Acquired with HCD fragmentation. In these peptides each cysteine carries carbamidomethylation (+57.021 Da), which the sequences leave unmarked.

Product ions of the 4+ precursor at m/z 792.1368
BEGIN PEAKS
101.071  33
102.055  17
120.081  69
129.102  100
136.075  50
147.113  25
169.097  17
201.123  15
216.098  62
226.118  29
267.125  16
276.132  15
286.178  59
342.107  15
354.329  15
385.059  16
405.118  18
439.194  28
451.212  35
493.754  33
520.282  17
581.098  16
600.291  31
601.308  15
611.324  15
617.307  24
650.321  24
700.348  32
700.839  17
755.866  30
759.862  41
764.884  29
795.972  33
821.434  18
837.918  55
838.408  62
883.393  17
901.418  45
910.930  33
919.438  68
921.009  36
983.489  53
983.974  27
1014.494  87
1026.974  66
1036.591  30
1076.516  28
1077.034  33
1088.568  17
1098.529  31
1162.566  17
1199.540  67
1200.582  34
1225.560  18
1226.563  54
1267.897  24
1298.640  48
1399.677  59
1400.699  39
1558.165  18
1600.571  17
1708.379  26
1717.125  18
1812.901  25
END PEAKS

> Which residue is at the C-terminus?
Lysine, symbol K.

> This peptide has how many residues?
A total of 27 residues.

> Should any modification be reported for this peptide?
No, nothing to report.

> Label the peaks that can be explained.
101.071 = immonium Q; 102.055 = immonium E; 120.081 = immonium F; 129.102 = y1-18; 136.075 = immonium Y; 147.113 = y1; 201.123 = internal SL; 216.098 = internal SQ; 276.132 = internal FQ; 451.212 = b8^2; 520.282 = y4; 600.291 = y10^2; 617.307 = y5-18; 700.348 = y12^2; 755.866 = y13-17^2; 837.918 = y14^2; 883.393 = b8-18; 901.418 = b8; 910.930 = y15-17^2; 919.438 = y15^2; 983.489 = y8; 983.974 = b17^2; 1014.494 = b9; 1026.974 = y17^2; 1076.516 = y18^2; 1098.529 = y9; 1199.540 = y10; 1200.582 = b11; 1298.640 = y11; 1399.677 = y12

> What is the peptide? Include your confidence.
AKEPCVESLVSQYFQTVTDYGKDLMEK
Certainty: firm

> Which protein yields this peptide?
Apolipoprotein A-II (APOA2, P02652), residues 25 to 51.

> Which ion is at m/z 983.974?
m/z 983.974 corresponds to b17^2, i.e. the first 17 residues (AKEPCVESLVSQYFQTV), charge 2+.